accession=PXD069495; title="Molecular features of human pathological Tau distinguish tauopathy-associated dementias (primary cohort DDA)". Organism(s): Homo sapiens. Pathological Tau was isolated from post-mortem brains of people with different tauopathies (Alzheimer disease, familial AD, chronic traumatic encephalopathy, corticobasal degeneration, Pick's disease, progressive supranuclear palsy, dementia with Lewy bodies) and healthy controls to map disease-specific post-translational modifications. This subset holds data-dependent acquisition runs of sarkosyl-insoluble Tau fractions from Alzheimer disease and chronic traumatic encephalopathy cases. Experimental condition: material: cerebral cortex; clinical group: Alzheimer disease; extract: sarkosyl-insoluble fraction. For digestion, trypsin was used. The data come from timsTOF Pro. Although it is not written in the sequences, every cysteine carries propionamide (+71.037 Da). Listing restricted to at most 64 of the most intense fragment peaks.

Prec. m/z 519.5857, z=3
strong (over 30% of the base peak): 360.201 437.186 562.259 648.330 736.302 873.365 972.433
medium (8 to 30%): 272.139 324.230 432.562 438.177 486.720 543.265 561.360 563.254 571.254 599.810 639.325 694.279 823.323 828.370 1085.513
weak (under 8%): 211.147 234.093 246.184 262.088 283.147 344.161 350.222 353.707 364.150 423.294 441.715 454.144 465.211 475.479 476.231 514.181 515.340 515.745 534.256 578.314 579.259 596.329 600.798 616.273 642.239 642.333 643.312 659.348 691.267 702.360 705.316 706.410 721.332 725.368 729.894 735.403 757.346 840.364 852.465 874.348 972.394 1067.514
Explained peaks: 360.201: y4 | 562.259: y6 | 736.302: y7 | 873.365: y8 | 437.186: y8++ | 972.433: y9 | 486.720: y9++ | 1085.513: y10 | 543.265: y10++ | 599.810: y11++ | 648.330: y12++ | 262.088: b2 | 1067.514: y10-H2O | 534.256: y10-H2O++ | 639.325: y12-H2O++ | 234.093: a2 | 211.147: internal-PI | 324.230: internal-PII | 350.222: internal-IVH
Peptide call: SCPIIVHCSDGAGR (prob. 0.99)
Chemical formula: C63H105N21O21S2; Calculated monoisotopic mass: 1555.7235 Da; Precursor mass error: +7.5 ppm; Backbone bonds with an ion: 8 of 13; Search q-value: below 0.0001; Measured neutral mass: 1555.735 Da; Stretches of unproven order: S1-C2, S9-D10, G11-R14